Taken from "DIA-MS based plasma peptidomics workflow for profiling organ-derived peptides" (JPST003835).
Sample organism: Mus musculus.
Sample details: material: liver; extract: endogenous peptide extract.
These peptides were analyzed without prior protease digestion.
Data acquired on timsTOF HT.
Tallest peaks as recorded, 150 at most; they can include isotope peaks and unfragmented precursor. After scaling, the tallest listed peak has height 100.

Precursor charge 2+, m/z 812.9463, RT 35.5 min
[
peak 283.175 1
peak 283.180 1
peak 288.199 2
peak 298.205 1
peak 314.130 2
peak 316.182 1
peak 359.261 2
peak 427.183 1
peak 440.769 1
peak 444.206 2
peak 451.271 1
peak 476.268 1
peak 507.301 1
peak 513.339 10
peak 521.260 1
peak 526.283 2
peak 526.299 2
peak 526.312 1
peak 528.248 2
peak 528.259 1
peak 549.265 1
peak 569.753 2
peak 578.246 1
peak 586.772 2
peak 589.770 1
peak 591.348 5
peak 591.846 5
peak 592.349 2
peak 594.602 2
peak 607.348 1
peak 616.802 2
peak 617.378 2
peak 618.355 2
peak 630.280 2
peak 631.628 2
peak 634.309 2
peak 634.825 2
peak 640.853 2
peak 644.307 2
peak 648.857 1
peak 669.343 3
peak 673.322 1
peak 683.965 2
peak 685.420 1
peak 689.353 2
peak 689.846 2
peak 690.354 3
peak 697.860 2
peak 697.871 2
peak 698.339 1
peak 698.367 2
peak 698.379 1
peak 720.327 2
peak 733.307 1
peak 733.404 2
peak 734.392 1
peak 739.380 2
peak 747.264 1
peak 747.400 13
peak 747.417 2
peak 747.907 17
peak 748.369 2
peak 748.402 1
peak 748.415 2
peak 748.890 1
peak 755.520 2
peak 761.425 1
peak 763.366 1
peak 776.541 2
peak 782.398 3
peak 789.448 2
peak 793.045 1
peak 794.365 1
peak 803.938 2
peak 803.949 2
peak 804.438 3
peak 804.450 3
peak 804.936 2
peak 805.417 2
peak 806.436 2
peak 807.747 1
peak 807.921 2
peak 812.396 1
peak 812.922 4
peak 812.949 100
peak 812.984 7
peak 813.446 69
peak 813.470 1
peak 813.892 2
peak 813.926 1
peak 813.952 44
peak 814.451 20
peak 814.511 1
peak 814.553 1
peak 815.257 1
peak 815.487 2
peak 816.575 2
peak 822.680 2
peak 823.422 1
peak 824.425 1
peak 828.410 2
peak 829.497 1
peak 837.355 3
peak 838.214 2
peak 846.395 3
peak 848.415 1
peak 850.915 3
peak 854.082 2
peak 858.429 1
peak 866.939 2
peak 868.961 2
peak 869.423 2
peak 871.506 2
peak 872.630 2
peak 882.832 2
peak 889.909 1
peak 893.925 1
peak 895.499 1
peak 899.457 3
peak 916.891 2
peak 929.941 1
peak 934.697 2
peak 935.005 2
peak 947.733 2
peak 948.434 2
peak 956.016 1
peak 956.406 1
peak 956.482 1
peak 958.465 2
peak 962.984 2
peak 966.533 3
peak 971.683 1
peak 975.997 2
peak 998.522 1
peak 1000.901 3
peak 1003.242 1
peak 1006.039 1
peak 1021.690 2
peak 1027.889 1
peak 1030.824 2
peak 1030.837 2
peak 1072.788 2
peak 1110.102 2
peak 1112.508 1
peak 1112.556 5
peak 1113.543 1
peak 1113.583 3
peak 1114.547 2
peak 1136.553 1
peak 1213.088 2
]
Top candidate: NTLDPRGLMNPGKVL - fairly high
Formula: C70H121N21O21S
Precursor mass error: +0.9 ppm
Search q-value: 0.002
Species: Mus musculus
Observed mass: 1623.878 Da
Interpreted peaks: 359.26: y3, 513.34: y5, 871.51: y8, 591.35: y11^2+, 648.86: y12^2+, 444.21: b4, 998.52: b9, 1112.56: b10, 697.86: b13^2+, 747.40: b14^2+, 747.42: y14-NH3^2+, 427.18: b4-NH3, 689.35: b13-NH3^2+, 803.94: p-H2O^2+, 804.44: p-NH3^2+, 812.95: p^2+, 283.18: PGK internal, 591.85: y11^2+ M+1, 592.35: y11^2+ M+2, 698.37: b13^2+ M+1, 747.91: b14^2+ M+1, 748.40: b14^2+ M+2, 748.42: b14^2+ M+2, 804.94: p-NH3^2+ M+1, 813.45: p^2+ M+1